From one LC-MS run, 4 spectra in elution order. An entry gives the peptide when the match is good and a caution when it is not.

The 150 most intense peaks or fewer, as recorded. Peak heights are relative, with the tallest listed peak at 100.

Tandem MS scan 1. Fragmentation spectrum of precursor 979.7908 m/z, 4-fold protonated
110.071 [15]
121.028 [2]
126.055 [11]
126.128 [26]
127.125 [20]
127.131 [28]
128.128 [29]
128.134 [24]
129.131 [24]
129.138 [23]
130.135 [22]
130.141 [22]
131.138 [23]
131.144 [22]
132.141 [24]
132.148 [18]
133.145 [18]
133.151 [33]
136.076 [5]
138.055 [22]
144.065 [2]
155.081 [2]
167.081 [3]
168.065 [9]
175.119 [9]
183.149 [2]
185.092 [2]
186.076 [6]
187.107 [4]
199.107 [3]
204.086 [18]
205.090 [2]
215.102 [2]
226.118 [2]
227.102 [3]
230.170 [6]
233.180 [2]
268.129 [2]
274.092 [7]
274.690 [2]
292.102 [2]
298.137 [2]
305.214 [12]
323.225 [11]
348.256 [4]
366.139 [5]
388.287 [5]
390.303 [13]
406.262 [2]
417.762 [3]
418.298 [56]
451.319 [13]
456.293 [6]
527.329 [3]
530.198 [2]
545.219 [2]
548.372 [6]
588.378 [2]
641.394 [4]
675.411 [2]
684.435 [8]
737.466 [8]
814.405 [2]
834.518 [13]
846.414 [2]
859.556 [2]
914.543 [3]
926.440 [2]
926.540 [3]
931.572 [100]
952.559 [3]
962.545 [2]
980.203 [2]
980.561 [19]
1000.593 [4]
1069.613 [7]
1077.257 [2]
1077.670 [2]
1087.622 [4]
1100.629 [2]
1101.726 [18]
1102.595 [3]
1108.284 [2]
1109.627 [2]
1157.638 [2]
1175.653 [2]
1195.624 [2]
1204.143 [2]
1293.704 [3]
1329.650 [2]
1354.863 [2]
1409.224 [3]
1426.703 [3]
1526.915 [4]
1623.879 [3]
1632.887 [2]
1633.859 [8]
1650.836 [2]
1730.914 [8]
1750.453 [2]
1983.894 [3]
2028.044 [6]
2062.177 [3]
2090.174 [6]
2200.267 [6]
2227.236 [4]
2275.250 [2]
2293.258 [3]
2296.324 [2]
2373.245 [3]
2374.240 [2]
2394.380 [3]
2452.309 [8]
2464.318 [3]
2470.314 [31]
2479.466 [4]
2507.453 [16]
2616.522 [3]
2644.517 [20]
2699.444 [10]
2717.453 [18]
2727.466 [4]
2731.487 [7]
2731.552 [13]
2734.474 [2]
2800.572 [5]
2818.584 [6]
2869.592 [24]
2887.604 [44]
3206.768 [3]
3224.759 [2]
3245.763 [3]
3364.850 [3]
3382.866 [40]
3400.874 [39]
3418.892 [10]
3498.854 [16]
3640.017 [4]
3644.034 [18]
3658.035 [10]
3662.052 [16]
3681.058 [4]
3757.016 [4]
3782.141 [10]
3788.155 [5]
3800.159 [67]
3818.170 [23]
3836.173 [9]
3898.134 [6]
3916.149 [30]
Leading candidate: (+304.21)-LPPGK(+304.21)PGVGDVSRPFSPPIHSSS(+79.97)PPPIAPLAR, 0.95
Modified residues: a TMTpro tag on the N-terminus, a TMTpro tag on K5 and phosphorylation on S23 | Calculated mass: 3915.1421 Da | Cleavages seen: 16 of 31 | Order not fixed by the main ion series: P2-K5, P6-V8, G9-D10, V11-S16, P26-I27, P29-A31
Matched peaks: 110.07 is Imm-H, 126.13 is reporter, 127.13 is reporter, 127.13 is reporter, 128.13 is reporter, 128.13 is reporter, 129.13 is reporter, 129.14 is reporter, 130.14 is reporter, 130.14 is reporter, 131.14 is reporter, 131.14 is reporter, 132.14 is reporter, 132.15 is reporter, 133.15 is reporter, 133.15 is reporter, 155.08 is int(PG), 167.08 is int(SP-H2O), 175.12 is y1, 185.09 is int(SP), 187.11 is int(VS), 215.10 is int(DV), 305.21 is tag ion, 390.30 is a1, 417.76 is y8 2+, 418.30 is b1, 456.29 is y4, 527.33 is y5, 684.44 is int(PPGK(+304.21)), 737.47 is y7, 834.52 is y8, 914.54 is y9-NH3, 931.57 is y9, 1000.59 is y10-H3PO4, 1087.62 is y11-H3PO4, 1100.63 is b16 2+, 1101.73 is b5, 1195.62 is y22 2+, 1204.14 is y23-H3PO4 2+, 1354.86 is b8, 1526.92 is b10, 2200.27 is b16, 2394.38 is b18, 2464.32 is y24-H3PO4, 2479.47 is a19, 2507.45 is b19, 2616.52 is a20, 2644.52 is b20, 2717.45 is y27-H3PO4, 2731.55 is b21, 2800.57 is b22-H2O, 2818.58 is b22, 2887.60 is b23-H3PO4, 3206.77 is y29-H3PO4, 3400.87 is y31-H3PO4, 3498.85 is y31, 3644.03 is b31-H3PO4, 3916.15 is precursor

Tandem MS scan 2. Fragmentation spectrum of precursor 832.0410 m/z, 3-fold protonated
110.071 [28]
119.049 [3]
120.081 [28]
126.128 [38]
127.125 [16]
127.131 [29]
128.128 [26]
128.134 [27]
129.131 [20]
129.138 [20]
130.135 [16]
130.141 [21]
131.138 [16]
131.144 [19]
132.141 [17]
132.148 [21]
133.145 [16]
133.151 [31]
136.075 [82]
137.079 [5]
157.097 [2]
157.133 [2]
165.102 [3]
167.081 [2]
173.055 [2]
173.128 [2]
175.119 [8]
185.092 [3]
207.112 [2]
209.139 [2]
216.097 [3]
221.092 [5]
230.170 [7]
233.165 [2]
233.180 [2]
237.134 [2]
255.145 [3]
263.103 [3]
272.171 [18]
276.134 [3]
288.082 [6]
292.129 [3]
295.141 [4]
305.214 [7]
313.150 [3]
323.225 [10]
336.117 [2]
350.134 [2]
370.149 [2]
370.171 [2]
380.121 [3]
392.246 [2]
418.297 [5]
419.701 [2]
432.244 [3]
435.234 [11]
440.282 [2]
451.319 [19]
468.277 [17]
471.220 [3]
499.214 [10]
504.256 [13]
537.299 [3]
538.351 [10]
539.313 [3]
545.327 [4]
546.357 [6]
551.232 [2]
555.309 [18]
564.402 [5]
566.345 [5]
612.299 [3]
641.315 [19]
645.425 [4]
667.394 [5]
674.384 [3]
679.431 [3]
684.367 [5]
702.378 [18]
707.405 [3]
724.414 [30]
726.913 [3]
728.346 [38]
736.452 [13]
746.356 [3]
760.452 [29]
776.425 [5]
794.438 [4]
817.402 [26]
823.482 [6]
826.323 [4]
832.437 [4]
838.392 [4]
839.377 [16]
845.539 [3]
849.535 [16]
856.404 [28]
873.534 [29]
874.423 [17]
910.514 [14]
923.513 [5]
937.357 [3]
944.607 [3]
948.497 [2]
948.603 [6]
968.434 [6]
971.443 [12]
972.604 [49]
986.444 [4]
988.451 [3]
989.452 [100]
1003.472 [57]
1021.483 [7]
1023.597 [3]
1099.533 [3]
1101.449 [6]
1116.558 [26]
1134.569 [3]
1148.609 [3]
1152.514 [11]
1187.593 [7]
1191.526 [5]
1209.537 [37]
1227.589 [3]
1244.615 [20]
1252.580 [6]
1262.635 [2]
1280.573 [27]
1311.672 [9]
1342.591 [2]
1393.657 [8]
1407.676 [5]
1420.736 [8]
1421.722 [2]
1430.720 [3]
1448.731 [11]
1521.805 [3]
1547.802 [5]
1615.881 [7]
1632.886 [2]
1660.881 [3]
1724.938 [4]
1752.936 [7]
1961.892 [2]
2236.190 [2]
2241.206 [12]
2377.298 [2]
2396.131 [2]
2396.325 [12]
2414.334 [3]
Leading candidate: (+304.21)-YSFDGDYGALFQSHS(+79.97)YPR, 0.99
Modified residues: a TMTpro tag on the N-terminus and phosphorylation on S15 | Calculated mass: 2493.0963 Da | Cleavages seen: 15 of 17 | Order not fixed by the main ion series: F11-Q12, H14-S15
Matched peaks: 110.07 is Imm-H, 120.08 is Imm-F, 126.13 is reporter, 127.13 is reporter, 127.13 is reporter, 128.13 is reporter, 128.13 is reporter, 129.13 is reporter, 129.14 is reporter, 130.14 is reporter, 130.14 is reporter, 131.14 is reporter, 131.14 is reporter, 132.14 is reporter, 132.15 is reporter, 133.15 is reporter, 133.15 is reporter, 136.08 is Imm-Y, 137.08 is Imm-Y isotope, 173.06 is int(DG), 175.12 is y1, 216.10 is int(QS), 221.09 is int(YG), 255.15 is y2-NH3, 263.10 is int(FD), 272.17 is y2, 276.13 is int(FQ), 288.08 is int(DGD), 292.13 is int(YGA), 305.21 is tag ion, 336.12 is int(GDY), 350.13 is int(SFD), 370.15 is y5 2+, 435.23 is y3, 440.28 is a1, 468.28 is b1, 504.26 is y4-H3PO4, 537.30 is b2-H2O, 551.23 is y8 2+, 555.31 is b2, 641.32 is y5-H3PO4, 674.38 is a3, 684.37 is b3-H2O, 702.38 is b3, 728.35 is y6-H3PO4, 817.40 is b4, 826.32 is y6, 874.42 is b5, 937.36 is y7-NH3, 971.44 is b6-H2O, 989.45 is b6, 1003.47 is y8-H3PO4, 1101.45 is y8, 1116.56 is y9-H3PO4, 1152.51 is b7, 1187.59 is y10-H3PO4, 1191.53 is b8-H2O, 1209.54 is b8, 1244.62 is y11-H3PO4, 1252.58 is a9, 1280.57 is b9, 1342.59 is y11, 1393.66 is b10, 1407.68 is y12-H3PO4, 1961.89 is b15-H3PO4

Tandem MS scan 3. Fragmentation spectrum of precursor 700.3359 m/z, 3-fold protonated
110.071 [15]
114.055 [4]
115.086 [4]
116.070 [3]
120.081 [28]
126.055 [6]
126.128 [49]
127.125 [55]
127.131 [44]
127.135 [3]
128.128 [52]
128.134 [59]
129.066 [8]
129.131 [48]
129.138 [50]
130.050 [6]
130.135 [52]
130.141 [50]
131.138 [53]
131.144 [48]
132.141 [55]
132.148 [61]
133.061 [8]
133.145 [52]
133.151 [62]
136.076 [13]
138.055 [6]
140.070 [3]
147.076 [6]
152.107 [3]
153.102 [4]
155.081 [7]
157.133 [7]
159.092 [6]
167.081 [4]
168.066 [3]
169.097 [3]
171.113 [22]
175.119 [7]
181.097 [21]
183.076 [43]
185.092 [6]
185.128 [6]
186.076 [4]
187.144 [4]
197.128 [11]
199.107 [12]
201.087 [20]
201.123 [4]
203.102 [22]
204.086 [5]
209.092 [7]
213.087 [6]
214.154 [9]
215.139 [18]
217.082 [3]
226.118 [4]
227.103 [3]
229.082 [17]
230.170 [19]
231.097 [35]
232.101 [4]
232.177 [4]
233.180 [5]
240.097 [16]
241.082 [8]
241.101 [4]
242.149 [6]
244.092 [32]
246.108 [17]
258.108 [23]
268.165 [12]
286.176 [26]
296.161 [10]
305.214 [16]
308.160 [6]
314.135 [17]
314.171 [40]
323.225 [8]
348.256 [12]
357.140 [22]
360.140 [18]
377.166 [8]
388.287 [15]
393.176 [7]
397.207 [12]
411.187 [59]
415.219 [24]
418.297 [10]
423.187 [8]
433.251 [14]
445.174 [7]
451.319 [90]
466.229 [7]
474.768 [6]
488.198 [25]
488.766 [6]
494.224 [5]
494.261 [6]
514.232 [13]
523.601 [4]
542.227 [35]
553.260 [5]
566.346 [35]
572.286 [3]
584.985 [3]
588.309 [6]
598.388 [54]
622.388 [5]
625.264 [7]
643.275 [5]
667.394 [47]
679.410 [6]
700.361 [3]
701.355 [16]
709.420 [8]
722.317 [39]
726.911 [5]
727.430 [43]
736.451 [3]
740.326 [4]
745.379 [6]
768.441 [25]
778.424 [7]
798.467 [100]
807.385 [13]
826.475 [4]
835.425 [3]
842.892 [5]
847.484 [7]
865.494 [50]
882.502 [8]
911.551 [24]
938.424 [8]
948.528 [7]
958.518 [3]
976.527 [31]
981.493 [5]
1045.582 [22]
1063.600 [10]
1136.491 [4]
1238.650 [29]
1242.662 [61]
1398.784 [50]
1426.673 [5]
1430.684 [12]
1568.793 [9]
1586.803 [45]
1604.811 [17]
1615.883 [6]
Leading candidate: (+42.01)-SALTPPTDMPT(+79.97)PTTDK(+304.21), 0.75 / (+42.01)-SALTPPT(+79.97)DMPTPTTDK(+304.21), 0.20
Same sequence; the site is what is uncertain.
Matched peaks, taking the likeliest candidate: 126.13 is reporter, 127.13 is reporter, 127.13 is reporter, 127.14 is reporter, 128.13 is reporter, 128.13 is reporter, 129.13 is reporter, 129.14 is reporter, 130.14 is reporter, 130.14 is reporter, 131.14 is reporter, 131.14 is reporter, 132.14 is reporter, 132.15 is reporter, 133.15 is reporter, 133.15 is reporter, 183.08 is b2-H2O, 201.09 is b2, 286.18 is a3, 296.16 is b3-H2O, 305.21 is tag ion, 314.14 is int(PTD), 314.17 is b3, 397.21 is b4-H2O, 411.19 is int(PPTD), 415.22 is b4, 433.25 is y5 2+, 445.17 is int(PTDM), 451.32 is y1, 474.77 is y6-H3PO4 2+, 494.26 is b5-H2O, 542.23 is int(PPTDM), 566.35 is y2, 572.29 is y7 2+, 667.39 is y3, 745.38 is y11-H3PO4 2+, 768.44 is y4, 807.39 is b8-H2O, 842.89 is y12 2+, 847.48 is y5-H2O, 865.49 is y5, 938.42 is b9-H2O, 948.53 is y6-H3PO4, 1045.58 is y7-H3PO4, 1586.80 is y12-H3PO4

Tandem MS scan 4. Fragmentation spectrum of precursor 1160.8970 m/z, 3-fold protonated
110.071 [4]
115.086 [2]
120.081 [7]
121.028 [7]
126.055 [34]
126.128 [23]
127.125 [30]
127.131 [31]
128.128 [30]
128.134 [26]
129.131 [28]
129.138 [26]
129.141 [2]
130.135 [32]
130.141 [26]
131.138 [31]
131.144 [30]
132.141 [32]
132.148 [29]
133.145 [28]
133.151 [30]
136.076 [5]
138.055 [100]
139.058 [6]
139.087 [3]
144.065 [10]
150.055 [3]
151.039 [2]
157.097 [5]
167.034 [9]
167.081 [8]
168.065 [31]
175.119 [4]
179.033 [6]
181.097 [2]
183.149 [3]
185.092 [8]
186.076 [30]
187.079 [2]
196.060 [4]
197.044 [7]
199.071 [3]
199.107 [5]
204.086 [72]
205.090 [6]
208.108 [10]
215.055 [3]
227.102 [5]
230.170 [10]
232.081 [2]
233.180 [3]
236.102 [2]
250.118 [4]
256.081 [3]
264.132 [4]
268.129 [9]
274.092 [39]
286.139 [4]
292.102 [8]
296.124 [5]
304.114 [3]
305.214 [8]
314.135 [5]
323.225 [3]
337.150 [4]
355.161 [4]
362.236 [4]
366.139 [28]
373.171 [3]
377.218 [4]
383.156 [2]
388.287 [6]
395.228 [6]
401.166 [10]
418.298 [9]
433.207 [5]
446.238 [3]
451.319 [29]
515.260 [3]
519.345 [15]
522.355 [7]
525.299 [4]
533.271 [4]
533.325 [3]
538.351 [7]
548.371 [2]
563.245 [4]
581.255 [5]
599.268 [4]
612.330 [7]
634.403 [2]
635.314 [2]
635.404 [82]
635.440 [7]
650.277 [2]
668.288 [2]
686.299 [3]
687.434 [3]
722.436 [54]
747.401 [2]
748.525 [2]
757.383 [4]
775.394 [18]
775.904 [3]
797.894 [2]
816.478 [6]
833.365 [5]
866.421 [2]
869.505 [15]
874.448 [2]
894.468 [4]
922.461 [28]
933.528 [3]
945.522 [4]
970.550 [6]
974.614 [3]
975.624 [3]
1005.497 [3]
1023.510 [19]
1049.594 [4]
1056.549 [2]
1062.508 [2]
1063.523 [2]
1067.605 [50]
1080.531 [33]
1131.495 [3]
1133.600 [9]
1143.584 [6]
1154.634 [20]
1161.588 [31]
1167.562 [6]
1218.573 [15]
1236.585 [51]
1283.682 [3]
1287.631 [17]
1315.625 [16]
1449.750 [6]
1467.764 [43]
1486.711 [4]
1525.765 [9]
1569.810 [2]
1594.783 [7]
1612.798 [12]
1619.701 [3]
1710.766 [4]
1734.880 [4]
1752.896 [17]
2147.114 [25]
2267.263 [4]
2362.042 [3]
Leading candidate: (+304.21)-GYSYFTGSS(+79.97)PPLSPSTPSESPTFSPSK(+304.21), 0.90 / (+304.21)-GYSYFTGSSPPLS(+79.97)PSTPSESPTFSPSK(+304.21), 0.10
Same sequence; the site is what is uncertain.
Modified residues: a TMTpro tag on the N-terminus, phosphorylation on S9 and a TMTpro tag on K27 | Calculated mass: 3479.6671 Da | Cleavages seen: 20 of 26 | Order not fixed by the main ion series: P10-S13, P14-T16, P17-S18
Matched peaks, taking the likeliest candidate: 120.08 is Imm-F, 126.13 is reporter, 127.13 is reporter, 127.13 is reporter, 128.13 is reporter, 128.13 is reporter, 129.13 is reporter, 129.14 is reporter, 129.14 is reporter, 130.14 is reporter, 130.14 is reporter, 131.14 is reporter, 131.14 is reporter, 132.14 is reporter, 132.15 is reporter, 133.15 is reporter, 133.15 is reporter, 136.08 is Imm-Y, 157.10 is int(SP-CO), 167.08 is int(SP-H2O), 181.10 is int(TP-H2O), 185.09 is int(SP), 199.11 is int(TP), 268.13 is int(PST-H2O), 286.14 is int(PST), 296.12 is int(PSE-H2O), 304.11 is int(SES), 305.21 is tag ion, 314.14 is int(PSE), 362.24 is b1, 373.17 is int(SPST), 395.23 is int(PPLS), 401.17 is int(PSES), 433.21 is int(SPTF), 451.32 is y1, 525.30 is b2, 538.35 is y2, 599.27 is int(PSTPSE), 612.33 is b3, 635.40 is y3, 722.44 is y4, 747.40 is a4, 757.38 is b4-H2O, 775.39 is b4, 869.51 is y5, 894.47 is a5, 922.46 is b5, 970.55 is y6, 1005.50 is b6-H2O, 1023.51 is b6, 1049.59 is y7-H2O, 1067.61 is y7, 1080.53 is b7, 1154.63 is y8, 1167.56 is b8, 1236.59 is b9-H3PO4, 1283.68 is y9, 1449.75 is y11-H2O, 1467.76 is y11, 1710.77 is b13-H2O, 1734.88 is y14-H2O, 1752.90 is y14, 2147.11 is y18

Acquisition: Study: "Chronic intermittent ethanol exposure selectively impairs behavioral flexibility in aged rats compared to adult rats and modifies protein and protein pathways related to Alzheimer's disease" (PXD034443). The analysed material came from Rattus norvegicus. Sample details: material: hippocampus; time: aged (70 weeks old at start); extract: phosphopeptide enrichment; tmt mix: ethanol gavage and water gavage rats; fraction: 4. enzyme=trypsin. Instrument used: Q Exactive HF.